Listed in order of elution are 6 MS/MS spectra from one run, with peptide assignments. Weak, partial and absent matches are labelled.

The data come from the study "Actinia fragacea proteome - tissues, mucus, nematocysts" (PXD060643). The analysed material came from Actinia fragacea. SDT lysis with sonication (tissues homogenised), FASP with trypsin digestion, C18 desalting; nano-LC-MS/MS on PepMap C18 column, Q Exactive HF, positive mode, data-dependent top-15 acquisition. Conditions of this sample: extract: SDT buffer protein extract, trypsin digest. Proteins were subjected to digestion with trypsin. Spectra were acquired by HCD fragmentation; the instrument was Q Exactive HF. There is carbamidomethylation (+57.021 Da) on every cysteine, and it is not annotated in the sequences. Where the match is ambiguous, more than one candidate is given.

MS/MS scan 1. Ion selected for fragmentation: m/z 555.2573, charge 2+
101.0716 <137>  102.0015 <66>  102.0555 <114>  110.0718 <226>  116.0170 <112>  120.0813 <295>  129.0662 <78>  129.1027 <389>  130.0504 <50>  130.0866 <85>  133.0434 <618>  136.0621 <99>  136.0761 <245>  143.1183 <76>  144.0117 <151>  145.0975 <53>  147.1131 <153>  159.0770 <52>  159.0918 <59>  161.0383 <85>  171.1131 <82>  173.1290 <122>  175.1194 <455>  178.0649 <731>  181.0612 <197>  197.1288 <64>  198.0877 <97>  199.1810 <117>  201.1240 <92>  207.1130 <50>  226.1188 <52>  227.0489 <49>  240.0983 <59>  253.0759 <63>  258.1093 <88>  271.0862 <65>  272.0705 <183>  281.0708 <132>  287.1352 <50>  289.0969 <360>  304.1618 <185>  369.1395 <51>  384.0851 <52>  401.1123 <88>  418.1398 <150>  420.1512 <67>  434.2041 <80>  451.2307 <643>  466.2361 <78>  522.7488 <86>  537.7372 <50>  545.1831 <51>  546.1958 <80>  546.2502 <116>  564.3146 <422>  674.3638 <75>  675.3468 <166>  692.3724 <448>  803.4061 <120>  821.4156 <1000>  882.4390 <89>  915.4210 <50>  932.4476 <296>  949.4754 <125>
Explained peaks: nothing assigned
Top hit: not identified

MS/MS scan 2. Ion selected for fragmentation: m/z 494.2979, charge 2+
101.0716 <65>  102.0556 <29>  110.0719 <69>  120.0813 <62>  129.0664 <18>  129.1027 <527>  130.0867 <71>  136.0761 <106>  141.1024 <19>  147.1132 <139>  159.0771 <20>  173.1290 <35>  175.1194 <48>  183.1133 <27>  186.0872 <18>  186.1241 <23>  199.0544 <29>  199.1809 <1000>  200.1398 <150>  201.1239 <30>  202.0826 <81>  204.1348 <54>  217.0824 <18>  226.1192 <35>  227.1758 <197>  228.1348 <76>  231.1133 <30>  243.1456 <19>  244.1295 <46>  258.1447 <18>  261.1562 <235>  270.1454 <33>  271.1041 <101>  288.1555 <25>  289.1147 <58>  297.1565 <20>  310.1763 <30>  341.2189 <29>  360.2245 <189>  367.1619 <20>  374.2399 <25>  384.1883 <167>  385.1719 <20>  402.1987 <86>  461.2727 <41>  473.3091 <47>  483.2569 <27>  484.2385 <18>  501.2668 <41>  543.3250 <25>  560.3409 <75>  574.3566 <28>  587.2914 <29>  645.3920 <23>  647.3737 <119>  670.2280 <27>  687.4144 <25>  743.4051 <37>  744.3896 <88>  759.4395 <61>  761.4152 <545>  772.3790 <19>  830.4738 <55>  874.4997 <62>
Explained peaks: 199.1809 a2, 761.4152 y7, 129.1027 y1-H2O, 261.1562 y2, 227.1758 b2, 360.2245 y3, 200.1398 IN-CO internal, 147.1132 y1, 647.3737 y6, 271.1041 NSS-H2O internal, 744.3896 y7-NH3, 402.1987 INSS internal, 202.0826 NS internal, 228.1348 IN internal, 560.3409 y5, 130.0867 y1-NH3, 874.4997 y8, 289.1147 NSS internal, 473.3091 y4, 244.1295 y2-NH3, 743.4051 y7-H2O, 173.1290 SI-CO internal, 270.1454 SSI-H2O internal, 201.1239 SI internal, 341.2189 b3, 183.1133 SI-H2O internal, 288.1555 SSI internal, 243.1456 y2-H2O
Top hit: LINSSIVNK 99%

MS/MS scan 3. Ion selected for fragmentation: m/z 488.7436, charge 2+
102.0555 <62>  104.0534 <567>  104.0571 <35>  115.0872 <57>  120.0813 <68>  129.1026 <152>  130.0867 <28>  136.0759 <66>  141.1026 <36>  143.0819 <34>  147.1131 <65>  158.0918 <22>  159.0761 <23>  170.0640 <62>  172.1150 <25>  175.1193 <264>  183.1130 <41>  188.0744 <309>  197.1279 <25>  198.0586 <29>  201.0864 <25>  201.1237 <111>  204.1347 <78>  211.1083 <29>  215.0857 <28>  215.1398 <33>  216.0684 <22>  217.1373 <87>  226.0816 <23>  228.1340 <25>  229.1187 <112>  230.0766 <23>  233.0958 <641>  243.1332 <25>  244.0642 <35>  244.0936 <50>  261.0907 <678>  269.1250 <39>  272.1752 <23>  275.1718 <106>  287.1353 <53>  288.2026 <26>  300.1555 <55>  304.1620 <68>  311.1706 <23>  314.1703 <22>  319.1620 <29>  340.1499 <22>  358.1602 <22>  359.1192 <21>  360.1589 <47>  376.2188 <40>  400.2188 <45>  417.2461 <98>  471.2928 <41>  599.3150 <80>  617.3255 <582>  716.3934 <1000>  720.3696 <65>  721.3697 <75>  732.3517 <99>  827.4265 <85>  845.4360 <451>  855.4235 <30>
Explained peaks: 716.3934 y6, 261.0907 b2, 233.0958 a2, 617.3255 y5, 104.0534 imm M, 845.4360 y7, 175.1193 y1, 229.1187 EV internal, 201.1237 EV-CO internal, 417.2461 y3, 827.4265 y7-H2O, 599.3150 y5-H2O, 304.1620 y2, 102.0555 imm E, 300.1555 VEA internal, 287.1353 y2-NH3, 360.1589 b3, 400.2188 y3-NH3, 215.1398 LE-CO internal, 211.1083 EV-H2O internal, 243.1332 LE internal, 201.0864 EA internal, 314.1703 EAL internal, 158.0918 y1-NH3, 358.1602 EVE internal, 340.1499 EVE-H2O internal
Top hit: MEVEALER 90%

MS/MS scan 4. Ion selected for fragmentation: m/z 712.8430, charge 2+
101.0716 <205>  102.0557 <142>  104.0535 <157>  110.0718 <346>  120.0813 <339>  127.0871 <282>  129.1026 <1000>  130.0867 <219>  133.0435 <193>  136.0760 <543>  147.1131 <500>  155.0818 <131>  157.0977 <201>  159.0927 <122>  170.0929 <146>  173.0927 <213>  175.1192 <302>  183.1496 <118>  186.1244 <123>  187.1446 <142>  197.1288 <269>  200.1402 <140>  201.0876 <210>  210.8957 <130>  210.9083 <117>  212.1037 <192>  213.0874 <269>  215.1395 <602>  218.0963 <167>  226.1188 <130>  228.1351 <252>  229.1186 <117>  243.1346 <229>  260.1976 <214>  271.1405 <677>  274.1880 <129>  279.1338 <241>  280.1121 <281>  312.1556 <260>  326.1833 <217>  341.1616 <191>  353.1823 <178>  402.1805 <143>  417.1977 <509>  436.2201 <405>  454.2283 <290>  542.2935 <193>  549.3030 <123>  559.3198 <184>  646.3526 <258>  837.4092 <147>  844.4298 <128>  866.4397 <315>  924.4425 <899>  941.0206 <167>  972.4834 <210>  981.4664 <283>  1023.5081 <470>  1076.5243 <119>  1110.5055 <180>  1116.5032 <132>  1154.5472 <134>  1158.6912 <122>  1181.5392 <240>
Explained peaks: 129.1026 a2, 924.4425 y8, 271.1405 b3, 147.1131 y1, 1023.5081 y9, 120.0813 imm F, 130.0867 y1-NH3, 157.0977 b2, 104.0535 imm M, 837.4092 y7, 402.1805 b4, 102.0557 imm E, 1154.5472 y10
Top hit: GVNMVSSNENFVK 80%

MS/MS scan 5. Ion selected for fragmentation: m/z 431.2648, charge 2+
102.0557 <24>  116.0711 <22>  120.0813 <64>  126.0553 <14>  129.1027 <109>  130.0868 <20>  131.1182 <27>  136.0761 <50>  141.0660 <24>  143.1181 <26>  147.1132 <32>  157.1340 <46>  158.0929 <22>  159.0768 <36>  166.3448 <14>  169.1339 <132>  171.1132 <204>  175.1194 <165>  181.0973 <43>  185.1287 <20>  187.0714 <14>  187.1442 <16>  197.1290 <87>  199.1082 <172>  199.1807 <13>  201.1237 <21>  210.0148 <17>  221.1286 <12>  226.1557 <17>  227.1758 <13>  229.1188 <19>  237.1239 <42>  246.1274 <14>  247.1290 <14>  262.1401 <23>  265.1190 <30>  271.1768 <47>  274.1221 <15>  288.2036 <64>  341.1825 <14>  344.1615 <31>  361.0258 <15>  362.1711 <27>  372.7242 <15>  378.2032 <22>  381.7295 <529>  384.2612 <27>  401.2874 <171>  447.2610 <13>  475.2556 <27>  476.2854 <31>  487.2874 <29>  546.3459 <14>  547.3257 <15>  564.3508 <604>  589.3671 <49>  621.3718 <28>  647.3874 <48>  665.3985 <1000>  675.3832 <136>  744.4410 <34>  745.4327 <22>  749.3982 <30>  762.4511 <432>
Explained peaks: 665.3985 y5, 564.3508 y4, 381.7295 y6++, 762.4511 y6, 171.1132 PT-CO internal, 199.1082 PT internal, 401.2874 y3, 175.1194 y1, 169.1339 a2, 197.1290 b2, 288.2036 y2, 136.0761 imm Y, 647.3874 y5-H2O, 271.1768 y2-NH3, 181.0973 PT-H2O internal, 237.1239 TY-CO internal, 744.4410 y6-H2O, 344.1615 PTY-H2O internal, 265.1190 TY internal, 362.1711 PTY internal, 475.2556 PTYL internal, 384.2612 y3-NH3, 378.2032 TYL internal, 158.0929 y1-NH3, 547.3257 y4-NH3, 372.7242 y6-H2O++, 227.1758 LL internal, 199.1807 LL-CO internal
Top hit: VPTYLLR 98%

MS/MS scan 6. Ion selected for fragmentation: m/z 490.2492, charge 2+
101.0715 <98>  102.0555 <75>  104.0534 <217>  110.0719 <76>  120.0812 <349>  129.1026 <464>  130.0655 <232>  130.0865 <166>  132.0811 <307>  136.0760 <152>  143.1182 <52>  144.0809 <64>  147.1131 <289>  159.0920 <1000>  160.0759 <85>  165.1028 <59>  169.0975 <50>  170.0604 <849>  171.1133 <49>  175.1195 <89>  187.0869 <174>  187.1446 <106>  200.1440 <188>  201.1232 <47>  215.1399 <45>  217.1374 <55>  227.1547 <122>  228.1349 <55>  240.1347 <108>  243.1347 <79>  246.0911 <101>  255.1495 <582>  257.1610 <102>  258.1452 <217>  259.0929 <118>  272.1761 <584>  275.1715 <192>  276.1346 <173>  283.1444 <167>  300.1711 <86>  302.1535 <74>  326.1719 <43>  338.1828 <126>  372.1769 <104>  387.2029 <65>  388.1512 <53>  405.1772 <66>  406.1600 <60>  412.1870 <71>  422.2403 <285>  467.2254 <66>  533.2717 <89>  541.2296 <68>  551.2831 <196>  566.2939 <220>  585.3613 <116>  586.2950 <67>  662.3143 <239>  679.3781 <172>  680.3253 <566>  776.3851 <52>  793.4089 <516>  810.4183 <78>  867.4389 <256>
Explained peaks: 159.0920 imm W, 272.1761 a2, 680.3253 y5, 793.4089 y6, 129.1026 y1-H2O, 120.0812 imm F, 147.1131 y1, 422.2403 y3, 662.3143 y5-H2O, 258.1452 y2-NH3, 551.2831 y4, 275.1715 y2, 276.1346 FQ internal, 130.0865 y1-NH3, 259.0929 EE internal, 372.1769 LEE internal, 257.1610 y2-H2O, 101.0715 imm Q, 533.2717 y4-H2O, 300.1711 b2, 243.1347 LE internal, 102.0555 imm E, 405.1772 EFQ internal, 406.1600 EEF internal, 388.1512 EEF-H2O internal, 776.3851 y6-NH3, 215.1399 LE-CO internal
Top hit: WLEEFQK 99%
Probably co-isolated: LGMIVEYR [z=2] - 171.1133 b2, 175.1195 y1, 302.1535 b3, 338.1828 y2, 467.2254 y3, 566.2939 y4, 679.3781 y5, 810.4183 y6, 867.4389 y7